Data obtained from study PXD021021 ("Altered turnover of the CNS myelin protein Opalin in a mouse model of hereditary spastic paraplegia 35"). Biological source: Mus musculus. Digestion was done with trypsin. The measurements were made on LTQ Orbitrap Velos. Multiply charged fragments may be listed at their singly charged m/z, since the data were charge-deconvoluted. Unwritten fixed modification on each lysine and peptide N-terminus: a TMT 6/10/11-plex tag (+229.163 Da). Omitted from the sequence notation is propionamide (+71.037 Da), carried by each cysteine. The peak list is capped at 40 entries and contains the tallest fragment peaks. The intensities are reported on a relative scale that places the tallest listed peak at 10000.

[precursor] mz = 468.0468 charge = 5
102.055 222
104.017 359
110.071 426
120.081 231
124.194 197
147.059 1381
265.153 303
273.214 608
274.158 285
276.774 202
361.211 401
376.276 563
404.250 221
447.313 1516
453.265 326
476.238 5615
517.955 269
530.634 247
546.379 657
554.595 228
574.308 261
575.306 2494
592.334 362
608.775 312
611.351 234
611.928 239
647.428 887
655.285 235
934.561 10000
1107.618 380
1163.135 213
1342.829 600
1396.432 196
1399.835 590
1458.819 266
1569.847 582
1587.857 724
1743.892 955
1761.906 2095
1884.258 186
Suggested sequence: MDVCETHLHWHTVAK
Confidence in the match: 99%
Lower-ranked matches: none
Calculated monoisotopic mass: 2335.1971 Da
Mass error: +0.2 ppm
Protein match: Amyloid-beta precursor protein (App, P12023)
Measured neutral mass: 2335.198 Da
Order taken from the database: H7-L8, H9-H11
Identified fragments:
102.055 222 "immonium E"
104.017 359 "n/a"
110.071 426 "immonium H"
120.081 231 "n/a"
124.194 197 "n/a"
147.059 1381 "n/a"
265.153 303 "n/a"
273.214 608 "n/a"
274.158 285 "n/a"
276.774 202 "n/a"
361.211 401 "b1"
376.276 563 "y1"
404.250 221 "n/a"
447.313 1516 "y2"
453.265 326 "y9+++"
476.238 5615 "b2"
517.955 269 "n/a"
530.634 247 "n/a"
546.379 657 "y3"
554.595 228 "n/a"
574.308 261 "n/a"
575.306 2494 "b3"
592.334 362 "n/a"
608.775 312 "n/a"
611.351 234 "n/a"
611.928 239 "n/a"
647.428 887 "y4"
655.285 235 "n/a"
934.561 10000 "n/a"
1107.618 380 "y7"
1163.135 213 "n/a"
1342.829 600 "n/a"
1396.432 196 "n/a"
1399.835 590 "n/a"
1458.819 266 "y10"
1569.847 582 "y11-H2O"
1587.857 724 "y11"
1743.892 955 "y12-H2O"
1761.906 2095 "y12"
1884.258 186 "n/a"